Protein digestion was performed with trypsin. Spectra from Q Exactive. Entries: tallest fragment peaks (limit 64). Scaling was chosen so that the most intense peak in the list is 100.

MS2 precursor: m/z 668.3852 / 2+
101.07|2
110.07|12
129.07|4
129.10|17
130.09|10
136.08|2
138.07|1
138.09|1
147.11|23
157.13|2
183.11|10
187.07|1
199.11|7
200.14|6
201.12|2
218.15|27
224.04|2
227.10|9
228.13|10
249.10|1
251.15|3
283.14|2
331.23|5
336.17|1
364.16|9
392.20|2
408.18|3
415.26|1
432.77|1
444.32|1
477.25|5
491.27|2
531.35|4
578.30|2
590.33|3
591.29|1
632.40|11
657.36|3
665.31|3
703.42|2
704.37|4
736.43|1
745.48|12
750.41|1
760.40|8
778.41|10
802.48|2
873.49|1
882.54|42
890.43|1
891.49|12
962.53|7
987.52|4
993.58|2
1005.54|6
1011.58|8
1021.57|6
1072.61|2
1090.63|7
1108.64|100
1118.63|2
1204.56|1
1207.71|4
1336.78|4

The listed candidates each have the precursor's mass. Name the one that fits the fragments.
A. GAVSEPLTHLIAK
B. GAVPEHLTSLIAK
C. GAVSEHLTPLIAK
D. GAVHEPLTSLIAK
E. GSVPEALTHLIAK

The answer is B, GAVPEHLTSLIAK. Totals of matched b and y ions: 10 for A, 17 for B, 10 for C, 15 for D and 6 for E.

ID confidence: 99%
Marked peaks: 101.07 [a2]; 110.07 [imm(H)]; 129.07 [b2]; 129.10 [y1-18]; 130.09 [y1-17]; 147.11 [y1]; 199.11 [int PE-28]; 200.14 [a3]; 201.12 [y2-17]; 218.15 [y2]; 227.10 [int PE]; 228.13 [b3]; 251.15 [int HL]; 331.23 [y3]; 364.16 [int PEH]; 415.26 [int LTSL]; 432.77 [y8-18(2+)]; 444.32 [y4]; 477.25 [int PEHL]; 531.35 [y5]; 578.30 [int PEHLT]; 591.29 [b6]; 632.40 [y6]; 704.37 [b7]; 745.48 [y7]; 882.54 [y8]; 987.52 [b10-18]; 993.58 [y9-18]; 1005.54 [b10]; 1011.58 [y9]; 1090.63 [y10-18]; 1108.64 [y10]; 1118.63 [b11]; 1207.71 [y11]